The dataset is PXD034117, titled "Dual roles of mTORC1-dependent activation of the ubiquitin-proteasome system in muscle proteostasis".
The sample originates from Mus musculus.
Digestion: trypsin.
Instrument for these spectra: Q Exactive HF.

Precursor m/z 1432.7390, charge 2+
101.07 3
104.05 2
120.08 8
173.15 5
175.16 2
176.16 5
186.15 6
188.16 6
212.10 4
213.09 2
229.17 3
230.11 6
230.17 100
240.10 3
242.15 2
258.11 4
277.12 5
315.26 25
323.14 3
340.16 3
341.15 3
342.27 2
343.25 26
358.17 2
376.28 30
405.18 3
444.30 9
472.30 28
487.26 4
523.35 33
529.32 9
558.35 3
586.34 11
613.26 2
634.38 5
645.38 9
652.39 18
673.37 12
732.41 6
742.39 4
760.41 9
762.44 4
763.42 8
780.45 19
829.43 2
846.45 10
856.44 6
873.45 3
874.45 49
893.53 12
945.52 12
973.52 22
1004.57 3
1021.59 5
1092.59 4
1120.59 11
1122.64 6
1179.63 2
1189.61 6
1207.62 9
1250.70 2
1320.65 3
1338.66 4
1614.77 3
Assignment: [+229.1629]-IEGGSSNVFSMFEQTQIQEFK[+229.1629]
Est. probability: 0.99
Modifications: a TMT 6/10/11-plex tag on the N-terminus and a TMT 6/10/11-plex tag on K21
Formula: C122[13C]8H200N28[15N]2O40S
Error: +5.8 ppm
Explained intensity: 93%
Cleavages seen: 19 of 20
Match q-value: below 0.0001
Peaks accounted for:
* 230.17 = cleaved tag
* 874.45 = b7
* 523.35 = y2
* 376.28 = y1
* 472.30 = b2
* 343.25 = b1
* 315.26 = a1
* 973.52 = b8
* 780.45 = y4
* 652.39 = y3
* 673.37 = b5
* 893.53 = y5
* 945.52 = a8
* 586.34 = b4
* 1120.59 = b9
* 846.45 = a7
* 645.38 = a5
* 760.41 = b6
* 444.30 = a2
* 1207.62 = b10
* 529.32 = b3
* 763.42 = y4-NH3
* 120.08 = F immonium
* 230.11 = int. QT
* 732.41 = a6
* 1122.64 = y7
* 856.44 = b7-H2O
* 1189.61 = b10-H2O
* 277.12 = int. FE
* 634.38 = y3-H2O
* 1021.59 = y6
* 1092.59 = a9
* 742.39 = b6-H2O
* 258.11 = int. EQ
* 762.44 = y4-H2O
* 212.10 = int. QT-H2O
* 1338.66 = b11
* 101.07 = Q immonium
* 405.18 = int. FEQ
* 1320.65 = b11-H2O
* 558.35 = a4
* 1614.77 = b13
* 240.10 = int. EQ-H2O
* 1004.57 = y6-NH3
* 340.16 = int. QTQ-H2O
* 829.43 = y11^2
* 1179.63 = a10
* 358.17 = int. QTQ
* 1250.70 = y8
* 242.15 = int. QI
* 104.05 = M immonium